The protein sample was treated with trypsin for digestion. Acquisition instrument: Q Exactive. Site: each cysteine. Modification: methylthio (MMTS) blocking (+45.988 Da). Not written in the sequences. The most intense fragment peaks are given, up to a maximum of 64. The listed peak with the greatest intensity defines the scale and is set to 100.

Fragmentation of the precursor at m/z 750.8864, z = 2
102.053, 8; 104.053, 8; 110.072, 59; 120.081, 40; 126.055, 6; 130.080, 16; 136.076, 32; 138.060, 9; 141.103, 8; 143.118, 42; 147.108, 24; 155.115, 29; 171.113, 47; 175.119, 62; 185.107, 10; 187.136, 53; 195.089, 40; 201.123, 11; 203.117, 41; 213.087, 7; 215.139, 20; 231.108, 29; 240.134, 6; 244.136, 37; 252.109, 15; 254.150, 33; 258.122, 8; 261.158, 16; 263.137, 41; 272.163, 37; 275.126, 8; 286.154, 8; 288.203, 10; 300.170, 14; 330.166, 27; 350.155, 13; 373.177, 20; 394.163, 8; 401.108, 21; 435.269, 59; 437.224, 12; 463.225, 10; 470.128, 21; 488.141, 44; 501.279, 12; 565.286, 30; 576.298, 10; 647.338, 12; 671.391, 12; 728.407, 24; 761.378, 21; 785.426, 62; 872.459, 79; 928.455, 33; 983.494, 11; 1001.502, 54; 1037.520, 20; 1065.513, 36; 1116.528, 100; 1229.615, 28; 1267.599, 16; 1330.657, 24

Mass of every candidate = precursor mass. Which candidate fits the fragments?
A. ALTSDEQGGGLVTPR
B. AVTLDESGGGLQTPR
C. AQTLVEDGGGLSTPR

Option: B; peptide: AVTLDESGGGLQTPR. The counts of b and y ions that match are 2 for A, 11 for B and 3 for C.

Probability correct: 0.99
Labelled peaks:
143.118 a2
171.113 b2
175.119 y1
254.150 b3-18
272.163 b3
330.166 int. TLD
501.279 y4
671.391 y6
728.407 y7
785.426 y8
872.459 y9
983.494 y10-18
1001.502 y10
1116.528 y11
1330.657 y13